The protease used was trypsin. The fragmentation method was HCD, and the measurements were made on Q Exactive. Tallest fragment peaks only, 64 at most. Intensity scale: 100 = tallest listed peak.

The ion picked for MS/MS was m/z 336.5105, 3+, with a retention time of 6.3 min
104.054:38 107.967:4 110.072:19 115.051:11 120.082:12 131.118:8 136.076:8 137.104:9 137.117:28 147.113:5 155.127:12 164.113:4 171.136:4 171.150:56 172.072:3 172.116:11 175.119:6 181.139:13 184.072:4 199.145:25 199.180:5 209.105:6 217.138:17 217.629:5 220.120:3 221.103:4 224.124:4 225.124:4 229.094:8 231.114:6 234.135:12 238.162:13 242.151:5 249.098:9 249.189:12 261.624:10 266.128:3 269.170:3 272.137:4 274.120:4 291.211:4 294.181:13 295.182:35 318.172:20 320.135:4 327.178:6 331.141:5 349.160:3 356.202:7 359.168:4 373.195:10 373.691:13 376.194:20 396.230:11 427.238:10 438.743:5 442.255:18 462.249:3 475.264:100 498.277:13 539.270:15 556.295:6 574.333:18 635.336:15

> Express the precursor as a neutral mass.
By the relation M = (m/z − 1.00728) × 3, M is 1006.510 Da.

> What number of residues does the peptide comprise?
A total of 9 residues.

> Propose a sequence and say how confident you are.
MLQHAASNK(+8) [near certain, 99%]

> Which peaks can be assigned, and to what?
mz,ion
104.054,Imm-M
110.072,Imm-H
137.117,y1-H2O
155.127,y1
217.138,a2
269.170,y2
318.172,y6++
356.202,y3
373.195,b3
373.691,y7-NH3++
427.238,y4
438.743,y8++
498.277,y5
635.336,y6

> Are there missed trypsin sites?
Missed sites: 0.

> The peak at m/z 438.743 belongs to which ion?
m/z 438.743 = y8++; the last 8 residues (LQHAASNK), charge 2+.

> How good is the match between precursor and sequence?
Referenced to the computed m/z of 336.5109, the error is -1.3 ppm.

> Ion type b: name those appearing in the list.
b3.